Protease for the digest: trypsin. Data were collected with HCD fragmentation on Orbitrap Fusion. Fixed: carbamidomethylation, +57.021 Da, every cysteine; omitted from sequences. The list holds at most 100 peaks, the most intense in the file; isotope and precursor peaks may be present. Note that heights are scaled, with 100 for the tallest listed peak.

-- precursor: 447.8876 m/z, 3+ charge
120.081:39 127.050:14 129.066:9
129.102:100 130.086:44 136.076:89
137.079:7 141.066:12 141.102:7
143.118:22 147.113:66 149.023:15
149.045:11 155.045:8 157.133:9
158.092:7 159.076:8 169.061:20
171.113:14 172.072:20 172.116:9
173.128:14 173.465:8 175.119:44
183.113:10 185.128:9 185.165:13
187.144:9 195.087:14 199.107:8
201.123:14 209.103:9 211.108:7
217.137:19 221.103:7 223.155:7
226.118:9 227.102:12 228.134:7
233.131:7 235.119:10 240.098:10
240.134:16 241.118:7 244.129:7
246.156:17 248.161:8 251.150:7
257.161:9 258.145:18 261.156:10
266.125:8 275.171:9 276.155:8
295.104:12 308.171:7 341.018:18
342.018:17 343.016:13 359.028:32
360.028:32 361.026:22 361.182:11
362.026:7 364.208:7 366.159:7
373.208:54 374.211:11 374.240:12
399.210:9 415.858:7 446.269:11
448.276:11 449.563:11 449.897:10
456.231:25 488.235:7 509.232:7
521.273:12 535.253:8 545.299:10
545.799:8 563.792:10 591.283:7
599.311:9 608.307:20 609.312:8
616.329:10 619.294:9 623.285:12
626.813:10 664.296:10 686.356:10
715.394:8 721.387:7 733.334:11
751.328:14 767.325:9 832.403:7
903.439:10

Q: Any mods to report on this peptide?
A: No, none.

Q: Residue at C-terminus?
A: Arginine (R).

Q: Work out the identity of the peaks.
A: y1 at 175.119, y3 at 399.210, y4 at 456.231, y5 at 619.294, y6 at 733.334, y7 at 832.403, y8 at 903.439, y1-NH3 at 158.092, a2 at 217.137, Y immonium at 136.076, Y immonium 13C at 137.079

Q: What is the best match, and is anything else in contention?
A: MLGHAVNYGSHR
Confidence: confident

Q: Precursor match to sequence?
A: The expected m/z is 447.8875, making the error +0.1 ppm.

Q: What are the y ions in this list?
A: y1, y3, y4, y5, y6, y7 and y8.